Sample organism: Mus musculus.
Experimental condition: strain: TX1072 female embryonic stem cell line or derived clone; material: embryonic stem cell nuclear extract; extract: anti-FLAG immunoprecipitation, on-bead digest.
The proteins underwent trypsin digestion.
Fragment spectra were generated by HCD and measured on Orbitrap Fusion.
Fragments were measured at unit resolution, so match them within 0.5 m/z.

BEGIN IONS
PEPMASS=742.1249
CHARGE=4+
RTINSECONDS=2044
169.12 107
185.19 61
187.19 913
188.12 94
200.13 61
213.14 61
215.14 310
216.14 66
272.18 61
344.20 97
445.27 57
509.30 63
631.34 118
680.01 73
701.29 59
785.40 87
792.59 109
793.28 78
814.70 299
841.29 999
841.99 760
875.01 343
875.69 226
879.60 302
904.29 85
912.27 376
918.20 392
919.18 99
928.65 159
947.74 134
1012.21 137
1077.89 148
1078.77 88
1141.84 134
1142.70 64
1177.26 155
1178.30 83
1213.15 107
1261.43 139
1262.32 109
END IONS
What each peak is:
912.27  y7
947.74  y15^2+
1012.21  y16^2+
1077.89  y17^2+
1141.84  y18^2+
1177.26  y19^2+
785.40  y19^3+
1261.43  y21^2+
841.29  y21^3+
875.01  y22^3+
918.20  y23^3+
215.14  b2
344.20  b3
445.27  b4
509.30  y4-NH3
187.19  a2
Top hit: TLETPAAQMEGFLNRKHEWEAHNKK
Confidence: 0.99
Modifications: none
Precursor error: +1.4 ppm
Intensity explained: 57%
Cleavages seen: 9 of 24
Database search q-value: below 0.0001
Protein match: Spectrin beta chain, non-erythrocytic 1 (Sptbn1, Q62261)
Protein positions: 2191-2215
Taxon: Mus musculus
Neutral mass: 2964.470 Da